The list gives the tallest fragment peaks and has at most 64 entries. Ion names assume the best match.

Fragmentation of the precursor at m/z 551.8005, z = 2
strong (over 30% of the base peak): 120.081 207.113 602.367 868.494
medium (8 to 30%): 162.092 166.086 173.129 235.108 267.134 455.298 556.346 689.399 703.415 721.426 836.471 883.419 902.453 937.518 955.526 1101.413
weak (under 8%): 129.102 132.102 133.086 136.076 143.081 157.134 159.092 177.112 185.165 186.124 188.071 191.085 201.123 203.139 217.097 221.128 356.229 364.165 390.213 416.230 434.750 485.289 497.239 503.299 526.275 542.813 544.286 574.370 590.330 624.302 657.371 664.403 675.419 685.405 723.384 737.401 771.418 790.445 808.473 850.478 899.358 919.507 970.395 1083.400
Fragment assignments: y1 +F = 166.086, y2 +T = 267.134, y6 = 664.403, y7 +G = 721.426, y8 +F = 868.494, y8++ = 434.750, y9 +S = 955.526, b2 +FS = 235.108, b7 = 737.401, b8 +V = 836.471, b9 +T = 937.518, y7-H2O = 703.415, y8-H2O = 850.478, b2-H2O = 217.097, b3-H2O = 364.165, b9-H2O = 919.507, a2 = 207.113, a8 = 808.473, VT-CO internal = 173.129, GK internal = 186.124, VT internal = 201.123, GGKL internal = 356.229, FGGK internal = 390.213, imm(F) = 120.081
What it could be:
  FSFGGKLVTF	0.99
Calculated monoisotopic mass: 1101.5859 Da; Precursor mass error: +0.5 ppm; Matched intensity: 64%; Cleavages seen: 7 of 9; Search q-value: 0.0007; Organism: Homo sapiens; Observed mass: 1101.586 Da

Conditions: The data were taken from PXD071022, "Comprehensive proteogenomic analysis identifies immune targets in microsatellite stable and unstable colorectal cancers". The sample derives from Homo sapiens. Conditions of this sample: material: primary tumor tissue (colon); clinical group: colorectal adenocarcinoma; extract: HLA class I peptides (W6/32 immunoprecipitation). No protease step here; the peptides were measured undigested. The measurements were made on Orbitrap Ascend.